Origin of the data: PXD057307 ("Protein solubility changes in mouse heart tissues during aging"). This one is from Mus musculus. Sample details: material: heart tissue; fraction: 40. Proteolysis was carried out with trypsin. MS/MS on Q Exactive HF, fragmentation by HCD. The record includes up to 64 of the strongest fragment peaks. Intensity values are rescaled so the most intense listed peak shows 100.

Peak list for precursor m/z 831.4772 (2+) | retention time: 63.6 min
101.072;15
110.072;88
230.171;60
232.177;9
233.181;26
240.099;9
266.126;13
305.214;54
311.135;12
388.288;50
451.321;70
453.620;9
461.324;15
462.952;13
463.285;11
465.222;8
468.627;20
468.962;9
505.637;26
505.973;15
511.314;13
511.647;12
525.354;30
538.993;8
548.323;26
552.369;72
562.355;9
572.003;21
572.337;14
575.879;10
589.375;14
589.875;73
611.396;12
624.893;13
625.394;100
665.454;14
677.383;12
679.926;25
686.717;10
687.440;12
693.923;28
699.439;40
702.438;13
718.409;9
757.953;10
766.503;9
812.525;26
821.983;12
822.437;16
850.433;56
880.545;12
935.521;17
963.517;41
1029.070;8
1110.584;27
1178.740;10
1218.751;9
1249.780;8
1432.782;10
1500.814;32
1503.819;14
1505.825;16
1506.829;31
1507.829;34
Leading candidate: (+42.01)-MDEK(+304.21)LFTK(+304.21), very high
PTMs: acetylation on the N-terminus, a TMTpro tag on K4 and a TMTpro tag on K8
Elemental formula: C63[13C]14H126N12[15N]4O21S
Precursor mass error: +2.6 ppm
Bonds covered: 5 of 7
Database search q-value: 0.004
From protein: Serine/threonine-protein phosphatase 2A catalytic subunit alpha isoform (Ppp2ca, P63330)
Order not fixed by the main ion series: M1-D2, E3-K4
Peaks accounted for:
305.214,tag ion
451.321,y1
552.369,y2
677.383,DEK(+304.21) internal
687.440,y6 2+
699.439,y3
812.525,y4
822.437,a4
850.433,b4
935.521,a5
963.517,b5
1110.584,b6